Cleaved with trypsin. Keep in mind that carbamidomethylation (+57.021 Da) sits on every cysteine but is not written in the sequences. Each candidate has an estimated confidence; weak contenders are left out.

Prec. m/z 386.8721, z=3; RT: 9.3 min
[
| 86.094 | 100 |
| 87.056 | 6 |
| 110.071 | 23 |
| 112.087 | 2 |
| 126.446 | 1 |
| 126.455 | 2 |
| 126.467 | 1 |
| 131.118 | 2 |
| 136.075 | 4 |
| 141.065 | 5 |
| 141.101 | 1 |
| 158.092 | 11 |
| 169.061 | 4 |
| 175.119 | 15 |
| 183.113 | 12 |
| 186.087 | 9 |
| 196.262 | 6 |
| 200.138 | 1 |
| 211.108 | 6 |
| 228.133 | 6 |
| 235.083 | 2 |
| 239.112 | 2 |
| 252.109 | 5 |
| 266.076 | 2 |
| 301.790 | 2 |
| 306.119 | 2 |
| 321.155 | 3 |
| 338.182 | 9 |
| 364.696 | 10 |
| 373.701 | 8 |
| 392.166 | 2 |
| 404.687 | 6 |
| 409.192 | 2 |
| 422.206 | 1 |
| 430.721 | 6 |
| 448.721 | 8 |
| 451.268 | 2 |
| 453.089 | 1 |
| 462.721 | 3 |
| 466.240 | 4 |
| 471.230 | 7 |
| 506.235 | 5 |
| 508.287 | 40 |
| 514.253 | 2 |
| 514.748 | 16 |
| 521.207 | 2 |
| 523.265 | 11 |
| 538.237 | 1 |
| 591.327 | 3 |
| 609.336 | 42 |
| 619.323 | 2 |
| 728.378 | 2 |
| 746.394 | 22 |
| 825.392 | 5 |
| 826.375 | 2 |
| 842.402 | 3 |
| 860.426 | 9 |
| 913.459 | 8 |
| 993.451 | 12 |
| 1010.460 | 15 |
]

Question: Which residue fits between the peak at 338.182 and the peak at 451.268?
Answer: The residue matching the gap of 113.086 is leucine or isoleucine (L/I), residue mass 113.084.

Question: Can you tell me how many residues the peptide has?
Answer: Its length is 10 residues.

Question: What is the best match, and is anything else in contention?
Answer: LNANHTGLYR
Assignment confidence: 0.99

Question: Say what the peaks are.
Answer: immonium N at 87.056 | immonium H at 110.071 | immonium R-NH3 at 112.087 | immonium Y at 136.075 | y1-NH3 at 158.092 | y1 at 175.119 | internal NA at 186.087 | a2 at 200.138 | b2-NH3 at 211.108 | b2 at 228.133 | internal HT at 239.112 | internal NH at 252.109 | y2-NH3 at 321.155 | y2 at 338.182 | y6-H2O²⁺ at 364.696 | y6²⁺ at 373.701 | y7-NH3²⁺ at 422.206 | y7²⁺ at 430.721 | y3 at 451.268 | y8²⁺ at 466.240 | y4 at 508.287 | y9-H2O²⁺ at 514.253 | y9-NH3²⁺ at 514.748 | y9²⁺ at 523.265 | y5-H2O at 591.327 | y5 at 609.336 | y6-H2O at 728.378 | y6 at 746.394 | y8-H2O at 913.459

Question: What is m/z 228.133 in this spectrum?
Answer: That peak, m/z 228.133, is b2: the first 2 residues (LN), charge 1+.

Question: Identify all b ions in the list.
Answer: b2.